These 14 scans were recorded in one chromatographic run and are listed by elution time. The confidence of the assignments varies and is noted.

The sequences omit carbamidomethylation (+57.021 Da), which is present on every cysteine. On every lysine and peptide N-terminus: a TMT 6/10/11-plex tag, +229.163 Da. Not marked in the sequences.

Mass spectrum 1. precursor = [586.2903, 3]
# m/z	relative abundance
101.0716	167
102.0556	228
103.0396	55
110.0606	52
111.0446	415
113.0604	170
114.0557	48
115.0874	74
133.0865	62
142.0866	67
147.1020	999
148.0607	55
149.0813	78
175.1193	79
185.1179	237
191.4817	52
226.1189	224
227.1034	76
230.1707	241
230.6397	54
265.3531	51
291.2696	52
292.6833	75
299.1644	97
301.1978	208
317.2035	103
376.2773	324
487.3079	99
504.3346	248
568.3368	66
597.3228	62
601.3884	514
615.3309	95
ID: STS[Phospho]QQGEEPQK 55%; ST[Phospho]SQQGEEPQK 40%
Species: Mus musculus
Assigned peaks under the best match: [(101.07, "imm. Q"), (102.06, "imm. E"), (230.17, "whole tag"), (292.68, "y3-NH3^2"), (301.20, "y3^2"), (317.20, "b1"), (376.28, "y1"), (487.31, "y2-NH3"), (504.33, "y2"), (601.39, "y3"), (615.33, "b4-H3PO4")]

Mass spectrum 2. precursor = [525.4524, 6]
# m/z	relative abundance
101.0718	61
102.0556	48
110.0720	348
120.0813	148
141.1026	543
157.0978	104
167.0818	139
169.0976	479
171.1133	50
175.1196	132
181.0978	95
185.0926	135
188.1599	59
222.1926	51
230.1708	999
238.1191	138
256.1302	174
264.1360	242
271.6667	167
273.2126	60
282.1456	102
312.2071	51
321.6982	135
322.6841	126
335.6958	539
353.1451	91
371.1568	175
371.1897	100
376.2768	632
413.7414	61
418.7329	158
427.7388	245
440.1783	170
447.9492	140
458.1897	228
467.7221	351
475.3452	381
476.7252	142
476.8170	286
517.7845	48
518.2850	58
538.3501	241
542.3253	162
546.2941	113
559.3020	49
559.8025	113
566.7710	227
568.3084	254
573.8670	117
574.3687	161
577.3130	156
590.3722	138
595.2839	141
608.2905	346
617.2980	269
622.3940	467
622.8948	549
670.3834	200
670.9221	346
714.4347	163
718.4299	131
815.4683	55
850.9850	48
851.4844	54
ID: RSS[Phospho]QPSPTTVPASDSPPAKQDVK 70%; RS[Phospho]SQPSPTTVPASDSPPAKQDVK 30%
Species: Mus musculus
Assigned peaks under the best match: [(101.07, "imm. Q"), (141.10, "internal-PA-CO"), (157.10, "internal-PS-CO"), (167.08, "internal-PS-H2O"), (169.10, "internal-PA"), (185.09, "internal-PS"), (230.17, "whole tag"), (238.12, "internal-PAS-H2O"), (256.13, "internal-PAS"), (264.14, "internal-PSP-H2O"), (271.67, "b3-H3PO4^2"), (282.15, "internal-PSP"), (335.70, "b4-H3PO4^2"), (371.16, "internal-PASD"), (376.28, "y1"), (427.74, "b6-H3PO4^2"), (458.19, "internal-PASDS"), (467.72, "b6-H2O^2"), (475.35, "y2"), (476.73, "b6^2"), (538.35, "y5^2"), (542.33, "b3-H3PO4"), (566.77, "b8-H2O^2"), (573.87, "y6^2"), (574.37, "y6^2 iso1"), (577.31, "b9-H3PO4^2"), (590.37, "y3"), (617.30, "b9-H2O^2"), (622.39, "y7^2"), (622.89, "y7^2 iso1"), (670.38, "b4-H3PO4"), (670.92, "y8^2"), (714.43, "y9^2"), (718.43, "y4"), (815.47, "y11^2"), (850.99, "y12^2"), (851.48, "y12^2 iso1")]

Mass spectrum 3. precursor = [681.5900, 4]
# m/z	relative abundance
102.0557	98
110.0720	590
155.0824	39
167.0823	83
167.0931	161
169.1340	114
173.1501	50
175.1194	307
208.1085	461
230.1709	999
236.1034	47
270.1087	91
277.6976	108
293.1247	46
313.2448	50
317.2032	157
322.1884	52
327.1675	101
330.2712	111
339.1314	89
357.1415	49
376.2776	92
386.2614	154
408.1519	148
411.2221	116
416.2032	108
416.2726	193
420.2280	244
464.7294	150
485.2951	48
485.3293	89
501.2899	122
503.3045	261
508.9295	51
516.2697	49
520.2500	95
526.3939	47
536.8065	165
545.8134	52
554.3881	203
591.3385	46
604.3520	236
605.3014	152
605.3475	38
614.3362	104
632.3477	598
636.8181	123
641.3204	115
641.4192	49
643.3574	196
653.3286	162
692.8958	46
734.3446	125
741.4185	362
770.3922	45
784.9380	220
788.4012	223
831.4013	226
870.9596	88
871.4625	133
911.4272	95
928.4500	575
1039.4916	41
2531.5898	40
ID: SVSESS[Phospho]PGDSPVKPPEGSSGAAR 85%; SVSES[Phospho]SPGDSPVKPPEGSSGAAR 15%
Modifications: phosphorylation on S6
Molecular formula: C105[13C]8H186N29[15N]2O44P
Theoretical neutral mass: 2722.3217 Da
Species: Mus musculus
Assigned peaks under the best match: [(102.06, "imm. E"), (155.08, "internal-PG"), (175.12, "y1"), (230.17, "whole tag"), (270.11, "internal-PGD"), (317.20, "b1"), (357.14, "internal-PGDS"), (416.20, "y9^2"), (416.27, "b2"), (464.73, "y10^2"), (485.30, "b3-H2O"), (503.30, "b3"), (554.39, "internal-PVK"), (604.35, "a4"), (605.30, "y7"), (614.34, "b4-H2O"), (632.35, "b4"), (641.42, "internal-SPVK"), (643.36, "y11^2"), (692.90, "y12^2"), (734.34, "y8"), (741.42, "y13^2"), (784.94, "y14^2"), (788.40, "b6-H3PO4"), (831.40, "y9"), (870.96, "y16^2"), (871.46, "y16^2 iso1"), (911.43, "y10-NH3"), (928.45, "y10")]

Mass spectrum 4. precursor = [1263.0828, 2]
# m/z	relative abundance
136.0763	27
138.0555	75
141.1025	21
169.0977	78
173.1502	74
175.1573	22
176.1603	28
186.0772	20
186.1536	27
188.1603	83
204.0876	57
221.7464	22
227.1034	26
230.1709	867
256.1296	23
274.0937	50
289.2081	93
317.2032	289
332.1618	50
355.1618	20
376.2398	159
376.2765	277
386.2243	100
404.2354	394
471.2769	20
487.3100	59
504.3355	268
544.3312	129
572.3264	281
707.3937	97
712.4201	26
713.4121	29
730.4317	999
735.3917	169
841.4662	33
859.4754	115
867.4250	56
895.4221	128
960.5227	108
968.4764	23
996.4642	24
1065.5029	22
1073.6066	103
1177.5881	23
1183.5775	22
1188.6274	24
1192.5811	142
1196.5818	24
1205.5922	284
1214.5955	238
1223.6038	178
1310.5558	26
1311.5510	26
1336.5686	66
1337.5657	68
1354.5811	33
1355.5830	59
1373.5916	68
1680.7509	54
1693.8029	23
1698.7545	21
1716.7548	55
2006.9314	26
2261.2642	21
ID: SSPAYCTS[Phospho]SSDITEPEQK 55%; SSPAYCTSSS[Phospho]DITEPEQK 20%; SSPAYCTSS[Phospho]SDITEPEQK 20%
Species: Mus musculus
Assigned peaks under the best match: [(136.08, "imm. Y"), (141.10, "internal-PA-CO"), (169.10, "internal-PA"), (227.10, "internal-EP"), (230.17, "whole tag"), (256.13, "internal-SPA"), (289.21, "a1"), (317.20, "b1"), (332.16, "internal-PAY"), (355.16, "internal-PEQ"), (376.24, "a2"), (376.28, "y1"), (386.22, "b2-H2O"), (404.24, "b2"), (487.31, "y2-NH3"), (504.34, "y2"), (544.33, "a4"), (572.33, "b4"), (707.39, "a5"), (712.42, "y4-H2O"), (713.41, "y4-NH3"), (730.43, "y4"), (735.39, "b5"), (841.47, "y5-H2O"), (859.48, "y5"), (867.43, "a6"), (895.42, "b6"), (960.52, "y6"), (968.48, "a7"), (996.46, "b7"), (1073.61, "y7"), (1188.63, "y8"), (1354.58, "b11-H3PO4")]

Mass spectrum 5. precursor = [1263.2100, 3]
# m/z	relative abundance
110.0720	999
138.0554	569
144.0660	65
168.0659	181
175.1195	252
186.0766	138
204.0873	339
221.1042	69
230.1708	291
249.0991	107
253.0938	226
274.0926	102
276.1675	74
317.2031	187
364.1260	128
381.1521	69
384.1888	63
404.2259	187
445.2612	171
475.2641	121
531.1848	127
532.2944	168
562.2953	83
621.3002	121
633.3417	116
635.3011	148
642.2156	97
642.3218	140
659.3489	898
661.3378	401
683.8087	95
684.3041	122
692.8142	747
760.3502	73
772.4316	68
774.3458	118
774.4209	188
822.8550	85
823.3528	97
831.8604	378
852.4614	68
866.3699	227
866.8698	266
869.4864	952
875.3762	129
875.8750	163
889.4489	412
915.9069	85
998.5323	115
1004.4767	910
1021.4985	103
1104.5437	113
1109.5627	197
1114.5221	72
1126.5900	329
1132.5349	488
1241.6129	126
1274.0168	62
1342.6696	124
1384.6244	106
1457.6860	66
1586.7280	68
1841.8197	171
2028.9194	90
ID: SQSELDDQHDYDS[Phospho]VASDEDTDQEPLPSAGATR 50%; SQSELDDQHDYDSVAS[Phospho]DEDTDQEPLPSAGATR 45%
Species: Mus musculus
Assigned peaks under the best match: [(110.07, "imm. H"), (175.12, "y1"), (230.17, "whole tag"), (253.09, "internal-HD"), (276.17, "y2"), (317.20, "b1"), (381.15, "internal-DQH"), (384.19, "internal-PSAGA"), (404.23, "y4"), (445.26, "b2"), (475.26, "y5"), (531.18, "internal-HDYD"), (532.29, "b3"), (562.30, "y6"), (633.34, "a4"), (635.30, "b9^2"), (642.32, "y7-NH3"), (659.35, "y7"), (661.34, "b4"), (683.81, "b10-H2O^2"), (684.30, "b10-NH3^2"), (692.81, "b10^2"), (772.43, "y8"), (774.35, "b11^2"), (774.42, "b5"), (822.86, "b12-H2O^2"), (823.35, "b12-NH3^2"), (831.86, "b12^2"), (852.46, "y9-NH3"), (866.37, "b13-H3PO4^2"), (866.87, "b13-H3PO4^2 iso1"), (869.49, "y9"), (889.45, "b6"), (915.91, "b14-H3PO4^2"), (998.53, "y10"), (1004.48, "b7"), (1104.54, "a8"), (1109.56, "y11-NH3"), (1114.52, "b8-H2O"), (1126.59, "y11"), (1132.53, "b8"), (1241.61, "y12"), (1342.67, "y13"), (1384.62, "b10"), (1457.69, "y14"), (1586.73, "y15"), (1841.82, "y18-H2O")]

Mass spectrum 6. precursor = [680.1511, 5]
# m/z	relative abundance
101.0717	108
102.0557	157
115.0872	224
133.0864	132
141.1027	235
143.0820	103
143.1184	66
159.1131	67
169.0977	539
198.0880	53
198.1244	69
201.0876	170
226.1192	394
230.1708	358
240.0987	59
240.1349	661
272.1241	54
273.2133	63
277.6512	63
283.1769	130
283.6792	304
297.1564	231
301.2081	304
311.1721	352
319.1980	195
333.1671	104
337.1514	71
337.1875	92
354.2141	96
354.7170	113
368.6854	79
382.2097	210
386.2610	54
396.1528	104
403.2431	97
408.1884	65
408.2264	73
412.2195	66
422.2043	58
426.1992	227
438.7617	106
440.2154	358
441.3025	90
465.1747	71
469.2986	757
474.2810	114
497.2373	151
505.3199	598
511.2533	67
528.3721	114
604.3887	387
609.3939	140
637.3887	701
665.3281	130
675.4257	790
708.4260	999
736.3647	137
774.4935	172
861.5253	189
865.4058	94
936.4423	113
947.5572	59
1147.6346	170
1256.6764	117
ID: APAPAAPAAAEPQAEAPAAAAS[Phospho]SEQSVAVKE 45%; APAPAAPAAAEPQAEAPAAAASS[Phospho]EQSVAVKE 45%
Species: Mus musculus
Assigned peaks under the best match: [(101.07, "imm. Q"), (102.06, "imm. E"), (230.17, "whole tag"), (240.13, "internal-APA"), (272.12, "internal-AAE"), (273.21, "a1"), (297.16, "internal-PQA"), (301.21, "b1"), (311.17, "internal-APAA"), (337.19, "internal-PAPA"), (382.21, "internal-PAAAA"), (408.23, "internal-PAPAA"), (426.20, "internal-AEPQ"), (440.22, "internal-PAAAE"), (441.30, "a3"), (469.30, "b3"), (497.24, "internal-PQAEA"), (505.32, "y2"), (528.37, "internal-AVK"), (604.39, "y3"), (609.39, "a5"), (637.39, "b5"), (675.43, "y4"), (708.43, "b6"), (774.49, "y5"), (861.53, "y6"), (947.56, "b9"), (1147.63, "b11")]

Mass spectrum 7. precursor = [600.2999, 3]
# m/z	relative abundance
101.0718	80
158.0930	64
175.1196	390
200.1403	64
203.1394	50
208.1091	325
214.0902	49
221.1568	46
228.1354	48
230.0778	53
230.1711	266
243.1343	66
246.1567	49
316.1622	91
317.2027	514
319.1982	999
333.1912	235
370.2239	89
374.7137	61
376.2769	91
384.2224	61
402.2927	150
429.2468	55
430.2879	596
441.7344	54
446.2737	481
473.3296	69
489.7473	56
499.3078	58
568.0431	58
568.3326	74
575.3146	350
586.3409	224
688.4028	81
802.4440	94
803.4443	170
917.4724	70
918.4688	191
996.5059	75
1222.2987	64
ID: SLSS[Phospho]PTDNLELSAR 70%; SLS[Phospho]SPTDNLELSAR 25%
Species: Mus musculus
Assigned peaks under the best match: [(158.09, "y1-NH3"), (175.12, "y1"), (200.14, "internal-NL-CO"), (228.14, "internal-NL"), (230.08, "internal-DN"), (230.17, "whole tag"), (243.13, "internal-LE"), (246.16, "y2"), (316.16, "y3-NH3"), (317.20, "b1"), (333.19, "y3"), (402.29, "a2"), (429.25, "y4-NH3"), (430.29, "b2"), (446.27, "y4"), (499.31, "b3-H2O"), (575.31, "y5"), (586.34, "b4-H3PO4"), (688.40, "y6"), (802.44, "y7"), (917.47, "y8")]

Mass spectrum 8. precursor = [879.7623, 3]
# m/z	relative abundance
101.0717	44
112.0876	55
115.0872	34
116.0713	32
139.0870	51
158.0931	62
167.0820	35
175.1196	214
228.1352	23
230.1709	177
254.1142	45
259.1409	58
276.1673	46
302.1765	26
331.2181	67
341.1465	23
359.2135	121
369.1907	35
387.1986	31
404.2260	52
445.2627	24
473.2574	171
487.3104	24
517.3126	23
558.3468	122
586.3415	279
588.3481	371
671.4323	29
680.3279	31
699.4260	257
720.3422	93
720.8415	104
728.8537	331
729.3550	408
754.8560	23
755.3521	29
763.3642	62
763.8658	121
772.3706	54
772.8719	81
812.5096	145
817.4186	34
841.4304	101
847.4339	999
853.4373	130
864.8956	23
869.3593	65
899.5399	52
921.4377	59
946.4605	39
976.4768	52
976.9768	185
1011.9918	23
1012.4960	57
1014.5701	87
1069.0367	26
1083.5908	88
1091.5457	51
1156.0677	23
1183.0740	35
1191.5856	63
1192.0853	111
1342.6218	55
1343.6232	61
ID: ENLLLSDS[Phospho]PPCRENDAIQTR 99%
Modifications: phosphorylation on S8
Molecular formula: C103[13C]4H179N31[15N]O41PS
Theoretical neutral mass: 2636.2468 Da
Species: Mus musculus
Assigned peaks: [(101.07, "imm. Q"), (112.09, "imm. R-NH3"), (158.09, "y1-NH3"), (175.12, "y1"), (228.14, "internal-NL"), (230.17, "whole tag"), (259.14, "y2-NH3"), (276.17, "y2"), (331.22, "a1"), (359.21, "b1"), (387.20, "y3-NH3"), (404.23, "y3"), (445.26, "a2"), (473.26, "b2"), (517.31, "y4"), (558.35, "a3"), (586.34, "b3"), (588.35, "y5"), (671.43, "a4"), (680.33, "y11^2"), (699.43, "b4"), (720.34, "y12-NH3^2"), (720.84, "y12-NH3^2 iso1"), (728.85, "y12^2"), (729.36, "y12^2 iso1"), (763.36, "y13-H3PO4^2"), (812.51, "b5"), (817.42, "y7"), (899.54, "b6"), (946.46, "y8"), (976.48, "b15-H3PO4^2"), (1011.99, "b16-H3PO4^2"), (1014.57, "b7"), (1083.59, "b8-H3PO4"), (1342.62, "y11-NH3"), (1343.62, "y11-NH3 iso1")]

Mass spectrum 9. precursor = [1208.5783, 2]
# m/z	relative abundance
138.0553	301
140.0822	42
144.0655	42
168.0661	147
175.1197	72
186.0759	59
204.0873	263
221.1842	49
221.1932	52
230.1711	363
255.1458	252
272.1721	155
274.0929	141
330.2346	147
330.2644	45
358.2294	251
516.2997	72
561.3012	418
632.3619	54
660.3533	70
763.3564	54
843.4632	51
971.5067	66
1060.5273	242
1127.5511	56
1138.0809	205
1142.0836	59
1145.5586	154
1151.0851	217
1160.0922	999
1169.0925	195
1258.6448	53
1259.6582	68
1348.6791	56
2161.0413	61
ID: QGTGSLSESS[Phospho]IPSISDTSTPR 35%; QGTGSLS[Phospho]ESSIPSISDTSTPR 30%; QGTGSLSES[Phospho]SIPSISDTSTPR 20%
Species: Mus musculus
Assigned peaks under the best match: [(175.12, "y1"), (230.17, "whole tag"), (255.15, "y2-NH3"), (272.17, "y2"), (330.23, "a1"), (358.23, "b1"), (516.30, "b3"), (561.30, "y5"), (632.36, "a5"), (660.35, "b5"), (763.36, "y7"), (971.51, "b8-H2O"), (1060.53, "y10"), (1145.56, "b10-H3PO4"), (1258.64, "b11-H3PO4"), (1259.66, "b11-H3PO4 iso1")]

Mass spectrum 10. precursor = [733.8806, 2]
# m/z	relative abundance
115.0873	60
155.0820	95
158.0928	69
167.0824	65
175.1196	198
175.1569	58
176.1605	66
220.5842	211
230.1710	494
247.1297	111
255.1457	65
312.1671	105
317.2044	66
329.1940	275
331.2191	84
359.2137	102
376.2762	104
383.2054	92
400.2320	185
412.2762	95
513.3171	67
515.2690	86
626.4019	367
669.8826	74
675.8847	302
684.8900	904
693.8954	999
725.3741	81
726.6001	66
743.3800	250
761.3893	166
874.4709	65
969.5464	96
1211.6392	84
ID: ESS[Phospho]LDILAPGR 50%; ES[Phospho]SLDILAPGR 45%
Species: Mus musculus
Assigned peaks under the best match: [(155.08, "internal-PG"), (158.09, "y1-NH3"), (175.12, "y1"), (230.17, "whole tag"), (312.17, "y3-NH3"), (329.19, "y3"), (331.22, "a1"), (359.21, "b1"), (383.21, "y4-NH3"), (400.23, "y4"), (513.32, "y5"), (515.27, "b3-H3PO4"), (626.40, "y6"), (684.89, "parent-H3PO4^2"), (743.38, "b5-H3PO4"), (969.55, "b7-H3PO4")]

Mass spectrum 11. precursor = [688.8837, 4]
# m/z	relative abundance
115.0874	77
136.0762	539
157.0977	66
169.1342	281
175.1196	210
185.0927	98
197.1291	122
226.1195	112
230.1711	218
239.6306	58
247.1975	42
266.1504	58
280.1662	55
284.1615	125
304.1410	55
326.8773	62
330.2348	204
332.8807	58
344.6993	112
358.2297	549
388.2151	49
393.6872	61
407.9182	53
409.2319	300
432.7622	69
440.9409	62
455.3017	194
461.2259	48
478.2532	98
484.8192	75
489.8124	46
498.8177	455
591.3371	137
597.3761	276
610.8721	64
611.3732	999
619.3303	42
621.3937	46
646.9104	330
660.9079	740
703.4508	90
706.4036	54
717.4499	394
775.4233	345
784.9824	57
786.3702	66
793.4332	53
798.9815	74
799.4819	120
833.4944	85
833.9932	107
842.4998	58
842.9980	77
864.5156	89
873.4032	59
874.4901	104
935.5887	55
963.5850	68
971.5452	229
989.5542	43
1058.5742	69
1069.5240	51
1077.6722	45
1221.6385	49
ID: QPPKSPQVLYSPVSPLS[Phospho]PHR 99%
Modifications: phosphorylation on S17
Molecular formula: C117[13C]8H201N30[15N]2O35P
Theoretical neutral mass: 2751.4879 Da
Species: Mus musculus
Assigned peaks: [(136.08, "imm. Y"), (157.10, "internal-SP-CO"), (169.13, "internal-PV-CO"), (175.12, "y1"), (185.09, "internal-SP"), (197.13, "internal-PV"), (226.12, "internal-PQ"), (230.17, "whole tag"), (239.63, "y4-H3PO4^2"), (266.15, "internal-SPV-H2O"), (284.16, "internal-SPV"), (330.23, "a1"), (344.70, "y6-H3PO4^2"), (358.23, "b1"), (388.22, "y7-H3PO4^2"), (393.69, "y6^2"), (409.23, "y3"), (455.30, "b4^2"), (478.25, "y4-H3PO4"), (489.81, "b5-H2O^2"), (498.82, "b5^2"), (591.34, "y5-H3PO4"), (611.37, "b7^2"), (660.91, "b8^2"), (717.45, "b9^2"), (775.42, "y7-H3PO4"), (786.37, "y6"), (798.98, "b10^2"), (799.48, "b10^2 iso1"), (833.49, "b11-H2O^2"), (833.99, "b11-H2O^2 iso1"), (842.50, "b11^2"), (843.00, "b11^2 iso1"), (864.52, "internal-PPKSPQ"), (873.40, "y7"), (874.49, "y8-H3PO4"), (971.55, "y9-H3PO4"), (1058.57, "y10-H3PO4"), (1069.52, "y9"), (1221.64, "y11-H3PO4")]

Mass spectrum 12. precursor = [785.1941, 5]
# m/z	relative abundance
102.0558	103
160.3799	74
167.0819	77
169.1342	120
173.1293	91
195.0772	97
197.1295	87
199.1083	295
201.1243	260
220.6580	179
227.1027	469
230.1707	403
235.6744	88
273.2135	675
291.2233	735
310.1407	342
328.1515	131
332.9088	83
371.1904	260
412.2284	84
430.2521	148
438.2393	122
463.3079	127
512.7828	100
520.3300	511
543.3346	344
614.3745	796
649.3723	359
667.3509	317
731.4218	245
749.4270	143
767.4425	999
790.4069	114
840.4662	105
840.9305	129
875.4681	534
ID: AELAPET[Phospho]TETPVETPETVQATDLSLNPEEGSK 30%; AELAPETTET[Phospho]PVETPETVQATDLSLNPEEGSK 30%; AELAPETT[Phospho]ETPVETPETVQATDLSLNPEEGSK 20%
Species: Mus musculus
Assigned peaks under the best match: [(102.06, "imm. E"), (230.17, "whole tag"), (273.21, "a1"), (310.14, "internal-ETP-H2O"), (328.15, "internal-ETP"), (430.25, "b2"), (438.24, "y6^2"), (463.31, "y2"), (520.33, "y3"), (543.33, "b3"), (614.37, "b4"), (649.37, "y4"), (840.47, "b6"), (875.47, "y6")]

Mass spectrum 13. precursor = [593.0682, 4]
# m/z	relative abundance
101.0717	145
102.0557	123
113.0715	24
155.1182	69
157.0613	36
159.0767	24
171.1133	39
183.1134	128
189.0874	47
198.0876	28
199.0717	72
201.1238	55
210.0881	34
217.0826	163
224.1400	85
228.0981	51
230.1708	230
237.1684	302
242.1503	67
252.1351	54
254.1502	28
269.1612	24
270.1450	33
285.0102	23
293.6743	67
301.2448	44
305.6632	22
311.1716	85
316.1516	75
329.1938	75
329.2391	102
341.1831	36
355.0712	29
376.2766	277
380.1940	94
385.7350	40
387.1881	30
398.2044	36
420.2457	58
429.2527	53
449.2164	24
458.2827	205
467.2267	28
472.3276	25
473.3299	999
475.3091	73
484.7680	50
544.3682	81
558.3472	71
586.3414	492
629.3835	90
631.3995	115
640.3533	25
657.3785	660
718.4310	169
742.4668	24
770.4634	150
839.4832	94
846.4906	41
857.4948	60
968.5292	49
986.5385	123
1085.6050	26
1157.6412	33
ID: VEQALSEVAS[Phospho]SLQSSAPK 50%; VEQALSEVASS[Phospho]LQSSAPK 45%
Species: Mus musculus
Assigned peaks under the best match: [(101.07, "imm. Q"), (102.06, "imm. E"), (159.08, "internal-SA"), (171.11, "internal-VA"), (183.11, "internal-LS-H2O"), (189.09, "internal-SE-CO"), (199.07, "internal-SE-H2O"), (201.12, "internal-LS"), (217.08, "internal-SE"), (230.17, "whole tag"), (237.17, "y2^2"), (242.15, "internal-LQ"), (301.24, "a1"), (316.15, "internal-SEV"), (329.24, "b1"), (376.28, "y1"), (387.19, "internal-SEVA"), (458.28, "b2"), (473.33, "y2"), (544.37, "y3"), (558.35, "a3"), (586.34, "b3"), (629.38, "a4"), (631.40, "y4"), (640.35, "b4-NH3"), (657.38, "b4"), (718.43, "y5"), (742.47, "a5"), (770.46, "b5"), (839.48, "b6-H2O"), (846.49, "y6"), (857.49, "b6"), (968.53, "b7-H2O"), (986.54, "b7"), (1085.61, "b8")]

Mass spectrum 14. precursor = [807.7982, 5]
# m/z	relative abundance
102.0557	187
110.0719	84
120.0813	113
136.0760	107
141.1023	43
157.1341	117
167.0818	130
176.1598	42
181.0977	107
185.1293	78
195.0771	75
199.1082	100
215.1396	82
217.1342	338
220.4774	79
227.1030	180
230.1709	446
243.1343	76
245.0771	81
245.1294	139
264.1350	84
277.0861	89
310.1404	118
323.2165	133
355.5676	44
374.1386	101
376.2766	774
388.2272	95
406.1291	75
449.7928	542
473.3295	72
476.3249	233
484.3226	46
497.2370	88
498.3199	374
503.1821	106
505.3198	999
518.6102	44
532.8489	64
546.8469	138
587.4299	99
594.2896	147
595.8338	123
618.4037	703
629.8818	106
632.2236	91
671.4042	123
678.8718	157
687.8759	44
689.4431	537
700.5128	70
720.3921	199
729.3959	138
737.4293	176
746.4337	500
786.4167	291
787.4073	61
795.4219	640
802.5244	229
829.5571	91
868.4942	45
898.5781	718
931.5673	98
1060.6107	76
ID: KLES[Phospho]PPPSTNPFLEDETT[Phospho]PEM[Oxidation]EELALEK 75%; KLES[Phospho]PPPSTNPFLEDET[Phospho]TPEM[Oxidation]EELALEK 20%
Species: Mus musculus
Assigned peaks under the best match: [(102.06, "imm. E"), (120.08, "imm. F"), (157.13, "internal-LA-CO"), (185.13, "internal-LA"), (199.11, "internal-PE-CO"), (215.14, "internal-LE-CO"), (217.13, "internal-PF-CO"), (227.10, "internal-PE"), (230.17, "whole tag"), (243.13, "internal-LE"), (245.08, "internal-ED"), (245.13, "internal-PF"), (277.09, "internal-EM[Oxidation]"), (374.14, "internal-PEM[Oxidation]"), (376.28, "y1"), (406.13, "internal-EM[Oxidation]E"), (449.79, "b4-H3PO4^2"), (497.24, "internal-PPSTN"), (498.32, "b5-H3PO4^2"), (503.18, "internal-PEM[Oxidation]E"), (505.32, "y2"), (546.85, "b6-H3PO4^2"), (587.43, "b1"), (594.29, "internal-PPPSTN"), (595.83, "b6^2"), (618.40, "y3"), (632.22, "internal-PEM[Oxidation]EE"), (678.87, "b8-H2O^2"), (687.88, "b8^2"), (689.44, "y4"), (700.51, "b2"), (729.40, "b9-H2O^2"), (746.43, "b10-H3PO4^2"), (786.42, "b10-H2O^2"), (795.42, "b10^2"), (802.52, "y5"), (829.56, "b3"), (868.49, "b12-H3PO4^2"), (898.58, "b4-H3PO4"), (931.57, "y6"), (1060.61, "y7")]

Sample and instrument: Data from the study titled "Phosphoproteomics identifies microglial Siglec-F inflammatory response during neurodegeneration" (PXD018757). Derived from Mus musculus. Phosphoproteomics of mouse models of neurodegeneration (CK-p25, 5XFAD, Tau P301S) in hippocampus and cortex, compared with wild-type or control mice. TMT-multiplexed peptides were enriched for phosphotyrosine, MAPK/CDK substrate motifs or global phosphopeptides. Conditions of this sample: method: TMT labelled, phosphopeptide enrichment, LC-MS/MS. The digestion used trypsin. Fragmentation | HCD.